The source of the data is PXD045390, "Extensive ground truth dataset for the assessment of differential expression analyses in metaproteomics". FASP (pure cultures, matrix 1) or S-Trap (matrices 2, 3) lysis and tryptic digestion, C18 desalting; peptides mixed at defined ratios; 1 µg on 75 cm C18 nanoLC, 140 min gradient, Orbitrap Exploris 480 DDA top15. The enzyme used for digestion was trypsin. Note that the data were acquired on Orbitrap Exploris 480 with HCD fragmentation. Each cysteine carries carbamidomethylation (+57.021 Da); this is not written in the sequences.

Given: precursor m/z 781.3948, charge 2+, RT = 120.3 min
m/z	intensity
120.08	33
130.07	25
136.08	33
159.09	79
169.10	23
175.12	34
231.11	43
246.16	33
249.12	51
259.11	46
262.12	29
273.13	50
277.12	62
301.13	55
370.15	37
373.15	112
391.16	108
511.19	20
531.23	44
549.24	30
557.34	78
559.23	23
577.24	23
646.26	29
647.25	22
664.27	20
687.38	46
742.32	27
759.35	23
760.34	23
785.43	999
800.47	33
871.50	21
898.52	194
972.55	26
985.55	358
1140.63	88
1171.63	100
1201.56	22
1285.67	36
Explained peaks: 175.12 y1 +R; 246.16 y2 +A; 557.34 y5 +PTI; 785.43 y7 +PM; 898.52 y8 +L; 985.55 y9 +S; 1171.63 y10 +W; 1285.67 y11 +N; 277.12 b2 +EF; 391.16 b3 +N; 577.24 b4 +W; 664.27 b5 +S; 259.11 b2-H2O; 373.15 b3-H2O; 559.23 b4-H2O; 646.26 b5-H2O; 647.25 b5-NH3; 759.35 b6-H2O; 249.12 a2; 549.24 a4; 262.12 internal-FN; 273.13 internal-NW-CO; 301.13 internal-NW; 120.08 imm(F); 159.09 imm(W)
Best match: EFNWSLPMPTIAR (confidence 99%)
Formula: C72H108N18O19S | Calculated monoisotopic mass: 1560.7759 Da | Backbone bonds with an ion: 8 of 12 | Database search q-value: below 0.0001 | Stretches of unproven order: E1-F2, P7-M8, P9-I11
Probably mixed in: WSAIEAQNMGIPATAIEAAVAAR, charge 3, m/z 781.07; its peaks: 687.38 y7; 800.47 y8; 972.55 y10; 1140.63 y12; 1201.56 b11